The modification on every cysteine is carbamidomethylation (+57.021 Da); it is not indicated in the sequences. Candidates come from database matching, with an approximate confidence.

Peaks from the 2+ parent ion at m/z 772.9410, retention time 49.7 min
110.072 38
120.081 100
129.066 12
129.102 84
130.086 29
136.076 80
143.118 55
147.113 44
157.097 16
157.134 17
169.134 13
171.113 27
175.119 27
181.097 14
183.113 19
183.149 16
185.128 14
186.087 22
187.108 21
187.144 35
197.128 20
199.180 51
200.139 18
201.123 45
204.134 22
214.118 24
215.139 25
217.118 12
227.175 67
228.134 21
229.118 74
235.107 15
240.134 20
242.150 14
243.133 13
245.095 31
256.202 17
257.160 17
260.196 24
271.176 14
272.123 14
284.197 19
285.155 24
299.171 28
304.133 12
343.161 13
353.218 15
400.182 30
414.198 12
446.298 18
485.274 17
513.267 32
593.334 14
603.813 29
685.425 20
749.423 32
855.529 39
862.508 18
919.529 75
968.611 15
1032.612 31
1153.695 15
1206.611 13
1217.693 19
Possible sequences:
* LDVGGALGLGVM(ox)SVIK: 0.99
Modifications: oxidation on M12; Elemental formula: C68H121N17O21S; Calculated monoisotopic mass: 1543.8644 Da; Share of listed intensity explained: 46%; Source protein: 33 kDa chaperonin (hslO, C7G677); Species: Roseburia intestinalis; Neutral mass: 1543.867 Da
Assigned peaks:
| m/z | ion |
|---|---|
| 129.102 | y1-18 |
| 919.529 | y9 |
| 229.118 | b2 |
| 201.123 | a2 |
| 147.113 | y1 |
| 855.529 | y9-64 |
| 749.423 | y7 |
| 513.267 | b6 |
| 1032.612 | y10 |
| 130.086 | y1-17 |
| 299.171 | internal GGAL |
| 285.155 | internal VGGA |
| 214.118 | internal VGG |
| 260.196 | y2 |
| 186.087 | internal GGA |
| 228.134 | internal GLG |
| 685.425 | y7-64 |
| 1217.693 | y13 |
| 284.197 | internal LGL |
| 862.508 | y8 |
| 446.298 | y4 |
| 485.274 | a6 |
| 1153.695 | y13-64 |
| 968.611 | y10-64 |
| 242.150 | internal GAL |
| 593.334 | y5 |
| 272.123 | internal DVG |
| 304.133 | internal GVM(ox) |

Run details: Species: Roseburia intestinalis L1-82. The sample: strain: L1-82; genome: PRJNA30005; medium: YCFA with 0.5% acetylated galactoglucomannan; time: mid-exponential phase. Digestion: trypsin. The fragmentation method was HCD, and the measurements were made on Q Exactive.